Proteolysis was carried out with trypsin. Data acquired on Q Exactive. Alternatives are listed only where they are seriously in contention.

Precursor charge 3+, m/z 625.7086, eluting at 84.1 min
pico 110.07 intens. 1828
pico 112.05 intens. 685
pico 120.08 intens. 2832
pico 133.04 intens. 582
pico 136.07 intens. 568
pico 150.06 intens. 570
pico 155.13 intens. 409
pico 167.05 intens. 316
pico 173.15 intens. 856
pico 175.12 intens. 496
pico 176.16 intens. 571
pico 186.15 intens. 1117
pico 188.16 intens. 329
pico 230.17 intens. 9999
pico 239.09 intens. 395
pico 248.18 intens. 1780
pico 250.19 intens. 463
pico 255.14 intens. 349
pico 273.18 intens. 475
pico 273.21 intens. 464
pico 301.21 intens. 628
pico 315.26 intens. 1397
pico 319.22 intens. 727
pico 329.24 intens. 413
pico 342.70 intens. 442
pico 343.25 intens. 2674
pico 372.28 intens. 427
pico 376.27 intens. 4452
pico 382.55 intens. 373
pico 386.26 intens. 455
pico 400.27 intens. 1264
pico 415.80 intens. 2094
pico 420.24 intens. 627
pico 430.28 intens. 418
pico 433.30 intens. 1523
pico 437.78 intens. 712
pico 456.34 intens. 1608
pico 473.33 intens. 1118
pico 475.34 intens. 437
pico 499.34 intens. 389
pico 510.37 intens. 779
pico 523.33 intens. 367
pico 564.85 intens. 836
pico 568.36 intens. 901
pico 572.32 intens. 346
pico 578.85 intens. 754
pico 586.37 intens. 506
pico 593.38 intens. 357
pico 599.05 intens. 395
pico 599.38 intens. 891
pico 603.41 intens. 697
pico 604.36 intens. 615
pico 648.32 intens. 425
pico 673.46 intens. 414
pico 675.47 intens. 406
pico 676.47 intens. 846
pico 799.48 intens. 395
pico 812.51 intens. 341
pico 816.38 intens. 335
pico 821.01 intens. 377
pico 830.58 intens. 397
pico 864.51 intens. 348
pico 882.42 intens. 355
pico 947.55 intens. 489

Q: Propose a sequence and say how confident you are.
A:
#1 (tmt)-ILFFNT(ph)PK(tmt)K(tmt) [confident]

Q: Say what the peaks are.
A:
- y1 +K(tmt), 376.27
- y3 +PK(tmt), 830.58
- y3^2, 415.80
- b1 +(tmt)-I, 343.25
- b2 +L, 456.34
- b3 +F, 603.41
- b5 +FN, 864.51
- b6-H3PO4, 947.55
- a1, 315.26
- immonium F, 120.08
- whole tag, 230.17

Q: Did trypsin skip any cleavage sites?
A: Yes, 1: after K8.

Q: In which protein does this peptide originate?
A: 26S proteasome non-ATPase regulatory subunit 8 (PSMD8, P48556), residues 290 to 298.

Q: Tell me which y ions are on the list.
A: y1 and y3.